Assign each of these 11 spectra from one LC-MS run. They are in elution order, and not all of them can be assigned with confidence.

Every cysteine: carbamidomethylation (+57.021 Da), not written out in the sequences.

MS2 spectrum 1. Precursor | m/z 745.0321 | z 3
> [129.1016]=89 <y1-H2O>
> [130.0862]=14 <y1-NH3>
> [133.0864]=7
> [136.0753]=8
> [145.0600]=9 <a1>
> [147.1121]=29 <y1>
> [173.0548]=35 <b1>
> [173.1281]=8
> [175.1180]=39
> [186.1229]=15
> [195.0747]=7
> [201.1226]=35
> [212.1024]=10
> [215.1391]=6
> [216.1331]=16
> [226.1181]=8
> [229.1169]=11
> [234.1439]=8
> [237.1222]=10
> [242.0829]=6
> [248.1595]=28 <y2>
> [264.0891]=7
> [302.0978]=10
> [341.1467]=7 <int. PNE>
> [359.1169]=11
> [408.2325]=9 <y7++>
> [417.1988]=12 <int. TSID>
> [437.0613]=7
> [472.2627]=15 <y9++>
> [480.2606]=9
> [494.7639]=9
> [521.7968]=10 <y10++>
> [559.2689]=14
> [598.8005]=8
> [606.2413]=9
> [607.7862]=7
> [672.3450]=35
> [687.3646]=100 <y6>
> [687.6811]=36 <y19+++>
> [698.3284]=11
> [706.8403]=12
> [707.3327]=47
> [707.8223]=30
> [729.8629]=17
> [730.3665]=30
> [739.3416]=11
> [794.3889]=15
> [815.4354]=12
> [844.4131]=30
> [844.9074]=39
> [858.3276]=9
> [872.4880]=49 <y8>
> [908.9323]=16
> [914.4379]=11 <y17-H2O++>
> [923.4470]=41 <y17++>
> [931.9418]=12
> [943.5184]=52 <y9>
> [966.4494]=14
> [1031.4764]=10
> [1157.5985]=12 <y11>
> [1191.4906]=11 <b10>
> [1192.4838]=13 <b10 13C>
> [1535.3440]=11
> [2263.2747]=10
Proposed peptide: (carb)-ESKEEETSIDVAGKPNEVTK, confident, 99%
Intensity explained: 47% | Cleavages seen: 10 of 19

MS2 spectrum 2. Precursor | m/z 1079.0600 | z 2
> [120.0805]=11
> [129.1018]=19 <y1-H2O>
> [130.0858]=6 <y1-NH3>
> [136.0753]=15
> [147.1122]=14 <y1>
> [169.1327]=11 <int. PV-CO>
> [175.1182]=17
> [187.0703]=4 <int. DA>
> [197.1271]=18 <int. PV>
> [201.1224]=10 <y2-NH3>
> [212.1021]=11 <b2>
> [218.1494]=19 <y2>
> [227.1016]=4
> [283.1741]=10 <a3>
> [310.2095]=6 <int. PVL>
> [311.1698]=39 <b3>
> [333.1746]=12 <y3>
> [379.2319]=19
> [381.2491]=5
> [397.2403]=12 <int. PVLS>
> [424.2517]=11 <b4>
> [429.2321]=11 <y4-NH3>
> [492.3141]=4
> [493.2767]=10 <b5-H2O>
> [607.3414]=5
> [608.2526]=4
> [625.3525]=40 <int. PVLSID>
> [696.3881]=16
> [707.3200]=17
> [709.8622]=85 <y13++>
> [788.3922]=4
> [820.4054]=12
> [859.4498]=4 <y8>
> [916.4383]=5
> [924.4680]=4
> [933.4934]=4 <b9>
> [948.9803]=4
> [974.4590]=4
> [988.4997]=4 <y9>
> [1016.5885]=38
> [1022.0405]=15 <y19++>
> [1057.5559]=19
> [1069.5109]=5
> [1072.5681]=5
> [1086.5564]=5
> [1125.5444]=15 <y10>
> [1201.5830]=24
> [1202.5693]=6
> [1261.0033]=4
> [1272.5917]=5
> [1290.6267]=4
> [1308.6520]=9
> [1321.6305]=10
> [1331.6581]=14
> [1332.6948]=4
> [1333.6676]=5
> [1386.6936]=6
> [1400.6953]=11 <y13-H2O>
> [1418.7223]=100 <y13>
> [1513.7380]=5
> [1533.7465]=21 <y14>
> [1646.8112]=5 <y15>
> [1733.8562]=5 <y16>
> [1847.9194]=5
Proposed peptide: (carb)-APVLSIDPPVHEVEQGIDAK, confident, 99%
Intensity explained: 62% | Cleavages seen: 14 of 19

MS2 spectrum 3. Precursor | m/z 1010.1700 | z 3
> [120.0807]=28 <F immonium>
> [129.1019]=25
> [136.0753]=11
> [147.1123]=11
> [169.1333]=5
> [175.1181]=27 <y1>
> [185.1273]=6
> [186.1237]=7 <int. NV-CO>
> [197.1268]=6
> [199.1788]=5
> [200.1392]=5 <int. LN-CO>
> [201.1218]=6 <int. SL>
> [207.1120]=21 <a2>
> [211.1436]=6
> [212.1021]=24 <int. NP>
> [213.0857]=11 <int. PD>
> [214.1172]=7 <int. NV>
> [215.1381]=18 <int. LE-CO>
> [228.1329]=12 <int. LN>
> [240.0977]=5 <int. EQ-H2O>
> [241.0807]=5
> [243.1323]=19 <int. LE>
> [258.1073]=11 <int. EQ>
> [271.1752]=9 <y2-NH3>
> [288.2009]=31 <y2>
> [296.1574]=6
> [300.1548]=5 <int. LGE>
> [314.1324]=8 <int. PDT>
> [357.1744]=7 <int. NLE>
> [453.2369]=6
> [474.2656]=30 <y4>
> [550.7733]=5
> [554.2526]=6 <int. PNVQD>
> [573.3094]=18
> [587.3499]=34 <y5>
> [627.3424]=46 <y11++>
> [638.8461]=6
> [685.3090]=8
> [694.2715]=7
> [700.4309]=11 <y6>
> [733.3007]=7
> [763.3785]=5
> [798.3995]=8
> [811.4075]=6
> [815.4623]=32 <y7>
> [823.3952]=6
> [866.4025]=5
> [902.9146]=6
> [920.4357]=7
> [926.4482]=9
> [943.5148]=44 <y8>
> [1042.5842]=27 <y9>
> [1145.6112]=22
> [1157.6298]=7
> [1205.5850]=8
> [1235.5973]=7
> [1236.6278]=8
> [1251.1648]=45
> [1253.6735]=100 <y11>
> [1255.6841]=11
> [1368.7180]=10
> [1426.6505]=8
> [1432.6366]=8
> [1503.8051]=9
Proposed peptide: SFPDTGSLNLELEEQNPNVQDILGELR as its M+1 isotope, likely, 70% / SFPDTGSLNLELEEQN(deam)PNVQDILGELR, unlikely, 15%

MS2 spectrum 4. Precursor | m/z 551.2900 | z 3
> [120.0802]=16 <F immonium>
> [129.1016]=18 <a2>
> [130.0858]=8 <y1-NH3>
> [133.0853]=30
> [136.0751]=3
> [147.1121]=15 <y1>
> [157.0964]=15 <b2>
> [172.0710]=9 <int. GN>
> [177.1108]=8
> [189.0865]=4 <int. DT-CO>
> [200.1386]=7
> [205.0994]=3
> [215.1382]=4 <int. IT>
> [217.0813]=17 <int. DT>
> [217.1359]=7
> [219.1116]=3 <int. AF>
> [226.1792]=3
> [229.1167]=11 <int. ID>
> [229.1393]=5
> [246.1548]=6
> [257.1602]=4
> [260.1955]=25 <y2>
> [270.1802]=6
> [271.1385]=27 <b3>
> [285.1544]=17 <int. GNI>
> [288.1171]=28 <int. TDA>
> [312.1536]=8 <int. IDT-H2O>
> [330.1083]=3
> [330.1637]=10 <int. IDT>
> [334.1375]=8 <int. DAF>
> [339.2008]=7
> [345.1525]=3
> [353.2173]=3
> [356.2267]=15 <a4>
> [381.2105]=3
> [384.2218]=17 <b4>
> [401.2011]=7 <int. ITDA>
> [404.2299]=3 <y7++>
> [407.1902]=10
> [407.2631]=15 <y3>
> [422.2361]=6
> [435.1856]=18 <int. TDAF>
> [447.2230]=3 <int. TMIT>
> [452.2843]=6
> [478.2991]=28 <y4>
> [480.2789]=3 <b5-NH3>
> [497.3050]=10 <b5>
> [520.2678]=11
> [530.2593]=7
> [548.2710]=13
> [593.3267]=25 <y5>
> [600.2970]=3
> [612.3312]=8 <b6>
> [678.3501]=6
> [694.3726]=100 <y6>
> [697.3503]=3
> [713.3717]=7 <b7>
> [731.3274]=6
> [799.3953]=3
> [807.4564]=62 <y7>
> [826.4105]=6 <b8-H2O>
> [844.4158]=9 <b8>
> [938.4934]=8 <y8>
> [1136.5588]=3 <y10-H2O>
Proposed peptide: VGNIIDTMITDAFLK as its M+1 isotope, probable, 90%
Intensity explained: 77% | Cleavages seen: 13 of 14

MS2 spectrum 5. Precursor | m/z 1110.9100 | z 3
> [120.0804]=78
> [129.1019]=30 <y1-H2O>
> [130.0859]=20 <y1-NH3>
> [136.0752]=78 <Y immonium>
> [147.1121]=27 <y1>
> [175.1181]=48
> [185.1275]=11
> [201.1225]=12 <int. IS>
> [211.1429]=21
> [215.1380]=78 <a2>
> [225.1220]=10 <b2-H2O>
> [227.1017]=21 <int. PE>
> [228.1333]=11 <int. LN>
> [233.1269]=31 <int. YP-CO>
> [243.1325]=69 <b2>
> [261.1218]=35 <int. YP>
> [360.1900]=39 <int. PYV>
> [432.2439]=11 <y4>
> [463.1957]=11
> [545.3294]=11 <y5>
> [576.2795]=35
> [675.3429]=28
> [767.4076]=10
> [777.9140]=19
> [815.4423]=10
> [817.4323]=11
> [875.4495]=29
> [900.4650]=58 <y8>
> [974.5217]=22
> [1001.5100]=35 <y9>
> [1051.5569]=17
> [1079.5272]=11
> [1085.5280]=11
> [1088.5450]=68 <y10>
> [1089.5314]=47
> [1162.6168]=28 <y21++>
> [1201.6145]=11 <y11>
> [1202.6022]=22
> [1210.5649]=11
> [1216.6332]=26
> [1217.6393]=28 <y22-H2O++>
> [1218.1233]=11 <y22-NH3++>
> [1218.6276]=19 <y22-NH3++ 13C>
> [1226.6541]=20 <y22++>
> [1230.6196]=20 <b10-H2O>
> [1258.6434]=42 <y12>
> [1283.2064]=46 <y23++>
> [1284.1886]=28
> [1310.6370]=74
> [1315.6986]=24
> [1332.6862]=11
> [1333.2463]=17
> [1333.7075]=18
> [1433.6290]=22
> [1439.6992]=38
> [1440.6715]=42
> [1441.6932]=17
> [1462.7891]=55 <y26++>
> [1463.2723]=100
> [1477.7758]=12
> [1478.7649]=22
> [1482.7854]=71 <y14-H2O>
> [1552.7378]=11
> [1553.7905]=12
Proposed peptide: EIYPYVIQELRPTLNELGISTPEELGLDK as its M+1 isotope, likely, 70% / EIYPYVIQ(deam)ELRPTLNELGISTPEELGLDK, unlikely, 20%

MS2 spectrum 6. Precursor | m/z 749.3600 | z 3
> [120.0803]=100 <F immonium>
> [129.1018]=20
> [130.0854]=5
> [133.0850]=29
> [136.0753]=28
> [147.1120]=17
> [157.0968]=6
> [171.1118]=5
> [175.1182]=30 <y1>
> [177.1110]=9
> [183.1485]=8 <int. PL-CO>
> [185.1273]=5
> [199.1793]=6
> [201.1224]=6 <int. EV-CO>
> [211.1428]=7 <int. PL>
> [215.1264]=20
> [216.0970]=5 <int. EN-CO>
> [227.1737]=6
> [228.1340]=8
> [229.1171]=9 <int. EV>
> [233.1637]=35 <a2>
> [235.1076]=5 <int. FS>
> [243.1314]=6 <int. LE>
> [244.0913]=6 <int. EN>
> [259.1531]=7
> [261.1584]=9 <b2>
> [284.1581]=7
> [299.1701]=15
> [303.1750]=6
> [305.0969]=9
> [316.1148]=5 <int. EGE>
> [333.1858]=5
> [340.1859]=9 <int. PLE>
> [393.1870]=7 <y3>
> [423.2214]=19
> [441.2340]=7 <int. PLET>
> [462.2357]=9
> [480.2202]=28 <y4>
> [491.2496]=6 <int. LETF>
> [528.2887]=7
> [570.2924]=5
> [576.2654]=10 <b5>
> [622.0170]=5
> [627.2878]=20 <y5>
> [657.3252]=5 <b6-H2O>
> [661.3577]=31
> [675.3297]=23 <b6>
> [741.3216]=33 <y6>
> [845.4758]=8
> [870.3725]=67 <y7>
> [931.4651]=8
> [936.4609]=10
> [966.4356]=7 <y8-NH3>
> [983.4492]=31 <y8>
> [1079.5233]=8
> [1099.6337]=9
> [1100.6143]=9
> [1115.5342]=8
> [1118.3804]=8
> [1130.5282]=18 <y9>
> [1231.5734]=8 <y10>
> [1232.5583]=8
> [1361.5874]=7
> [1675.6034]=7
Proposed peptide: FLEGEVPLETFLENFSSMR as its M+1 isotope, probable, 90%
Intensity explained: 57% | Cleavages seen: 12 of 18

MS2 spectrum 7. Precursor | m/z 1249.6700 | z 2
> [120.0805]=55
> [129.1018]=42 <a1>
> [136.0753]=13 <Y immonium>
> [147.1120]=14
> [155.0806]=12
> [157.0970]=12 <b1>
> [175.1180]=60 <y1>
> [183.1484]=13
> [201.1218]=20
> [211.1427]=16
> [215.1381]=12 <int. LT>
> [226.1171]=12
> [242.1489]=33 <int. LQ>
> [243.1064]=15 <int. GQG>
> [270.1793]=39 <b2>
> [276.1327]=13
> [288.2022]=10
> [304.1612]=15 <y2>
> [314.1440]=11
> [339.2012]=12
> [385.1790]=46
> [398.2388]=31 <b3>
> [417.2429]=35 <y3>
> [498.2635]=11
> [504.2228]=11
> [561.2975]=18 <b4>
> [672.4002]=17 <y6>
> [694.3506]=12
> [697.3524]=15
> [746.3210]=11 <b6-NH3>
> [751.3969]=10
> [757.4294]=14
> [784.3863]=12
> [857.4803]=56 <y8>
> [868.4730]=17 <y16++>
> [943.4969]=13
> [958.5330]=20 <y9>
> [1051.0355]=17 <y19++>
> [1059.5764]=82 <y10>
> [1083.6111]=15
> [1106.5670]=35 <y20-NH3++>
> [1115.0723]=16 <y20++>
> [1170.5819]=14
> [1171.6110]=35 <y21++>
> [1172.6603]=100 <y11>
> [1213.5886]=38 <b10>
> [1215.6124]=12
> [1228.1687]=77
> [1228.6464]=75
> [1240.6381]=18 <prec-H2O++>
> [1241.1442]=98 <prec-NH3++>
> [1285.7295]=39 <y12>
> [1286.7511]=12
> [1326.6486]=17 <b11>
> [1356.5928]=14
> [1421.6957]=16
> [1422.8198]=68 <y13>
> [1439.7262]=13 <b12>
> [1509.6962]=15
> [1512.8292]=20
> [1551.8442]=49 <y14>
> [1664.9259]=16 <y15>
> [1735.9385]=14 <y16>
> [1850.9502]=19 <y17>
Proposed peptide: (carb)-LLQYSDALEHLLTTGQGVVLER, probable, 90%
Intensity explained: 65% | Cleavages seen: 18 of 21

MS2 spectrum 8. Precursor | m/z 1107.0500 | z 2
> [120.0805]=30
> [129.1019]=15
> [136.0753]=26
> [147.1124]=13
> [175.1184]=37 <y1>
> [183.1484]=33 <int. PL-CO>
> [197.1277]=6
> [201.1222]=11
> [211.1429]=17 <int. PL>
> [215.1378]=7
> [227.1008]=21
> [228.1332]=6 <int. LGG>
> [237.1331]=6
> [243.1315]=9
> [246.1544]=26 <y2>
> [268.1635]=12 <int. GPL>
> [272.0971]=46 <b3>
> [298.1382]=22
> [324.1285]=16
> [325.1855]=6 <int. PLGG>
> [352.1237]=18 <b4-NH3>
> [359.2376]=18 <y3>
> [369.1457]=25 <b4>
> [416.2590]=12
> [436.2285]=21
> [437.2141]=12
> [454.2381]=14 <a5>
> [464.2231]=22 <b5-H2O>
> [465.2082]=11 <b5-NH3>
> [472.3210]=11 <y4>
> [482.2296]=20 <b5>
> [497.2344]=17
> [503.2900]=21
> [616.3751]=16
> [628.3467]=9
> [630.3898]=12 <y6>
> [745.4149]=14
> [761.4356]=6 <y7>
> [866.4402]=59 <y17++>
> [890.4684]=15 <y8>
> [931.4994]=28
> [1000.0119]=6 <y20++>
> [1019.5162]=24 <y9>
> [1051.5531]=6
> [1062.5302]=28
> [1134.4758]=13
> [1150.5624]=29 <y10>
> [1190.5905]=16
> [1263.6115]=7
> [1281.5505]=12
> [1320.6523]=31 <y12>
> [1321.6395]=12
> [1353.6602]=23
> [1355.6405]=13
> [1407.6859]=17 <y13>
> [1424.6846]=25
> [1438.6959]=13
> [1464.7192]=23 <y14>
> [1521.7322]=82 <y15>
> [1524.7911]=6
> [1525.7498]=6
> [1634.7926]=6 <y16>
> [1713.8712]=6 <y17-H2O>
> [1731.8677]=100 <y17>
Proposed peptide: (carb)-GNGPLPLGGSGLMEEMSALLAR, confident, 99%
Intensity explained: 59% | Cleavages seen: 18 of 21

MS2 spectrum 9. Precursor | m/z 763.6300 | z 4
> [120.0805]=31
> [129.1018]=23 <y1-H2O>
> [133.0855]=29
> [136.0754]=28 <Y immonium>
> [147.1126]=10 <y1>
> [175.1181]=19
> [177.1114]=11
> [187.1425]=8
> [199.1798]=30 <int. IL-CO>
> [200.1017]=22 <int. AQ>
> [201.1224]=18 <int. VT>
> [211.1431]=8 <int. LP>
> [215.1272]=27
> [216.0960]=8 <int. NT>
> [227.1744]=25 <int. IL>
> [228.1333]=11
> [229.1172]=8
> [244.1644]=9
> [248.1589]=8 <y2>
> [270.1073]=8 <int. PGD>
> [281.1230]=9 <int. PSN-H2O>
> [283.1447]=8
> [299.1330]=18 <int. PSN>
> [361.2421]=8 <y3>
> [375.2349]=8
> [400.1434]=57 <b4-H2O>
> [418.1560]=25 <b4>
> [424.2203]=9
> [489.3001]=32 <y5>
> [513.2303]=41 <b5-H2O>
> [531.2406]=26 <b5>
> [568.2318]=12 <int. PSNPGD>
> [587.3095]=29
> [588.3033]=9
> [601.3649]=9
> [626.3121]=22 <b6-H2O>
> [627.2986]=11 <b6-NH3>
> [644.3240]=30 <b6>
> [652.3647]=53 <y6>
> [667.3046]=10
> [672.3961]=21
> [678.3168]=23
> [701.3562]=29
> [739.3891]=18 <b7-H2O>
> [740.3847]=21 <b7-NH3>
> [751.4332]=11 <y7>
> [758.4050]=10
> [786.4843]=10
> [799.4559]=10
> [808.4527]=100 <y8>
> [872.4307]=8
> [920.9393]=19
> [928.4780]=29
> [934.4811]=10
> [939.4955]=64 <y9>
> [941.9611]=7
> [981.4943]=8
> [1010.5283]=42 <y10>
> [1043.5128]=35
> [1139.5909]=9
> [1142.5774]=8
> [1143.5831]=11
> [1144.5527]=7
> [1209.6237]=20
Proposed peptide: DSNTILLPSNPGDVTSMVAQAMGVYGALTK as its M+1 isotope, likely, 80% / DSNTILLPSN(deam)PGDVTSMVAQAMGVYGALTK, unlikely, 5%

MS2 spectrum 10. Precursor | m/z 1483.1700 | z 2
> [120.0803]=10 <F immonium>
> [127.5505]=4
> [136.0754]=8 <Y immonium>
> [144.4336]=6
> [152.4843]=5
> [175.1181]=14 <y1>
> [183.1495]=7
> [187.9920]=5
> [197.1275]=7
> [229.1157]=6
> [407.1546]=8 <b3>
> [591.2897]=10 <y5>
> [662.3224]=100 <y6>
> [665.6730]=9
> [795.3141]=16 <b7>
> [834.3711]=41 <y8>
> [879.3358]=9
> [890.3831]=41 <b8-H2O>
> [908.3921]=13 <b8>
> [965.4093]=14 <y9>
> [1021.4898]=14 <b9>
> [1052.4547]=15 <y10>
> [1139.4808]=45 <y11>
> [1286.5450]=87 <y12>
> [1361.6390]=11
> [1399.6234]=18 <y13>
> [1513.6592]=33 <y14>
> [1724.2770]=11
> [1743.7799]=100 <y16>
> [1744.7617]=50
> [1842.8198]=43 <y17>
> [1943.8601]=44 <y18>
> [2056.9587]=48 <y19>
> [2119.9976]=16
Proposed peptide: YDQATDTILTVTENIFSSMGDAGEMVR as its M+1 isotope, probable, 90%
Intensity explained: 83% | Cleavages seen: 16 of 26

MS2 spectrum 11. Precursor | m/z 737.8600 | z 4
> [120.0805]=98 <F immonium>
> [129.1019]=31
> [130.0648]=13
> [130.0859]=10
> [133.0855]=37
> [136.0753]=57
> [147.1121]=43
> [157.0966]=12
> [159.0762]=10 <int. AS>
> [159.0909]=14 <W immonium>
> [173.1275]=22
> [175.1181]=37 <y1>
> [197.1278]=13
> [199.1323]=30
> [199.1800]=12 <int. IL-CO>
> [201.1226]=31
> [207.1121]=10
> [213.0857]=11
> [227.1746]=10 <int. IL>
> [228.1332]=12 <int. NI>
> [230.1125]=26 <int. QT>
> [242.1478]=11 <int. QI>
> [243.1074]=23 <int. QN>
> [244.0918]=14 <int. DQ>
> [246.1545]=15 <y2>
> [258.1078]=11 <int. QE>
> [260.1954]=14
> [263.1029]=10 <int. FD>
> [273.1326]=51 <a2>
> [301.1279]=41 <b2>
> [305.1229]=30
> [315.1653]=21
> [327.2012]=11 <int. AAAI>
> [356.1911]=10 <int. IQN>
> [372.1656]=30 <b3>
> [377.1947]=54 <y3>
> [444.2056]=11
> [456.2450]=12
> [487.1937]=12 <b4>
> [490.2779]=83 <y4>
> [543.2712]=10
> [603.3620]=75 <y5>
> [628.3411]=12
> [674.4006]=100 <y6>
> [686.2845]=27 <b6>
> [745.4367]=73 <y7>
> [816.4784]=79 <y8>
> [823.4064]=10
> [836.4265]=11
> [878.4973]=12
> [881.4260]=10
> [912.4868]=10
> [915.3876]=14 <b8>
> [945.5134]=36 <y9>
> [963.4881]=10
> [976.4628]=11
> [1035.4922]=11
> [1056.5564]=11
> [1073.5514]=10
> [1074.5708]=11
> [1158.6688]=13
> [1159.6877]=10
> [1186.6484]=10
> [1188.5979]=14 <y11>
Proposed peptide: NWADAQTQIQNIAASFDQEAAAILMAR as its M+1 isotope, likely, 80% / NWADAQTQIQN(deam)IAASFDQEAAAILMAR, unlikely, 5%

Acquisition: This sample is of Homo sapiens origin. Conditions of this sample: run type: fraction series; strain: HEK293; material: cells; dose: 1 mg peptide; fraction: 01. Digestion of the proteins employed trypsin. The fragmentation method was HCD.